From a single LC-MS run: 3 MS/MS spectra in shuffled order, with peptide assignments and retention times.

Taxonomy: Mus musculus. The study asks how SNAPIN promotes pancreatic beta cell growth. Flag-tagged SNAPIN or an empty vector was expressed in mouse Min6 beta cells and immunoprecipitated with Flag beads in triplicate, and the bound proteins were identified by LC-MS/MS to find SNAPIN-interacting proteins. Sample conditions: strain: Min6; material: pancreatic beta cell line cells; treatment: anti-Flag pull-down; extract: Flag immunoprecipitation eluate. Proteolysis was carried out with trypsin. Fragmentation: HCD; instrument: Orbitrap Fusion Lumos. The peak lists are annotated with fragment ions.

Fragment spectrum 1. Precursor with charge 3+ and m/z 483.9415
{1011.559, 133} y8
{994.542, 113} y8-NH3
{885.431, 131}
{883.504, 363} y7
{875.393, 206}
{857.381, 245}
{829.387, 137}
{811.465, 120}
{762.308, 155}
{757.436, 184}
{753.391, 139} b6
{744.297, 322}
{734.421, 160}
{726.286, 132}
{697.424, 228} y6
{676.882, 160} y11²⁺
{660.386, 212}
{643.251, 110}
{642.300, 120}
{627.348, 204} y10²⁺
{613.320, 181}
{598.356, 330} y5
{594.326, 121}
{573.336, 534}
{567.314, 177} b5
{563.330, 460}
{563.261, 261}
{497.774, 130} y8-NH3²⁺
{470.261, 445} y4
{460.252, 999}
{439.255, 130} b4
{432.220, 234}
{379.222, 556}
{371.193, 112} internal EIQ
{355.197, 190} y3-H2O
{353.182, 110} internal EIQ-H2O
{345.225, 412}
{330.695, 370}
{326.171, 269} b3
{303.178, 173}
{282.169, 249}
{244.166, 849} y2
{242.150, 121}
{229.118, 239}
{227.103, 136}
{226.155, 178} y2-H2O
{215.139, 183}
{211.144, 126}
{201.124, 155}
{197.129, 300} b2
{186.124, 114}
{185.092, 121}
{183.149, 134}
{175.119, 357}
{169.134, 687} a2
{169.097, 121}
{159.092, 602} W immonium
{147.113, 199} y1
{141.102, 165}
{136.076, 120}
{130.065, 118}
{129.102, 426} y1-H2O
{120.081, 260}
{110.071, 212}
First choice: PVEIQWVKPEPK
Confidence in the match: confident
Elution time: 59.0 minutes

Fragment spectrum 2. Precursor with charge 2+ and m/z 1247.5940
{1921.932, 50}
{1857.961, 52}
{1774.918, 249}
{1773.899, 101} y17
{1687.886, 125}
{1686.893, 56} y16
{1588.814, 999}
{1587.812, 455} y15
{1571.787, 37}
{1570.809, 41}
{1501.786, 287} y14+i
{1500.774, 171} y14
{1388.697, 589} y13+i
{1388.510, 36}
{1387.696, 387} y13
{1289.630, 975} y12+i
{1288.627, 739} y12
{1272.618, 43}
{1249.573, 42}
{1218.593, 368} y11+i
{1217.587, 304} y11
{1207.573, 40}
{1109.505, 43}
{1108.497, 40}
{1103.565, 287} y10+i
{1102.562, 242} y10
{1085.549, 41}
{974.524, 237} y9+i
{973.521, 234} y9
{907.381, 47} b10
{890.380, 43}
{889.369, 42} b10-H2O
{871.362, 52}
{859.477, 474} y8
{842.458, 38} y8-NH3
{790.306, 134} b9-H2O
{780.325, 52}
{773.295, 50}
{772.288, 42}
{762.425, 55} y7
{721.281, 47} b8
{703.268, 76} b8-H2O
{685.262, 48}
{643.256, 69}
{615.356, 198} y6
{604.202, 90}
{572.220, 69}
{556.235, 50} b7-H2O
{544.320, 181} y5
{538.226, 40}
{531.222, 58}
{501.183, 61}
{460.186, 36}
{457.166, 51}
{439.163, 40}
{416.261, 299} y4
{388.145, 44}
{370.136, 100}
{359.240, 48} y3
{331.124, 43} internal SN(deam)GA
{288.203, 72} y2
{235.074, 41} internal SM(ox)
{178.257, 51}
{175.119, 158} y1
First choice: VSN(deam)GAGSM(ox)SVSLVADENPFAQGALR
Confidence in the match: probable
Elution time: 96.6 minutes

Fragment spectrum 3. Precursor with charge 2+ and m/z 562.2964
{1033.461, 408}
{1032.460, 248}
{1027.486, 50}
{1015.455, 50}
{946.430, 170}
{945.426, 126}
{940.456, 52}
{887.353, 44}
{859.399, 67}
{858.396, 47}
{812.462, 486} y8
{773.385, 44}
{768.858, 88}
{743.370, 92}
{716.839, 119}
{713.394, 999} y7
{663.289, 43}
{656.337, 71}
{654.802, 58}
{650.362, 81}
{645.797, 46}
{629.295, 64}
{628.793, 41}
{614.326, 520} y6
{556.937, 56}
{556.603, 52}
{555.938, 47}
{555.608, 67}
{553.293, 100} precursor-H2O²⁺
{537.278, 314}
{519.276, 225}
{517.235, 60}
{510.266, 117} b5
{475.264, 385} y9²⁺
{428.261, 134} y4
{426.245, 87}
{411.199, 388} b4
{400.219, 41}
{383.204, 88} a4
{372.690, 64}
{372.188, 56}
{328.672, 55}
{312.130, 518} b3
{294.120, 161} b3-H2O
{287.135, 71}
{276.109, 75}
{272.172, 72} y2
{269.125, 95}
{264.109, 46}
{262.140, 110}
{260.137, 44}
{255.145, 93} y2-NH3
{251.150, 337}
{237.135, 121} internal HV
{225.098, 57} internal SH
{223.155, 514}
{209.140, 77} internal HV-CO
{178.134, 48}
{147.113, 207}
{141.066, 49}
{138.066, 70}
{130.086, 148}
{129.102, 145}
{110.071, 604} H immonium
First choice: SSHVVGEGVPR
Confidence in the match: confident
Elution time: 23.6 minutes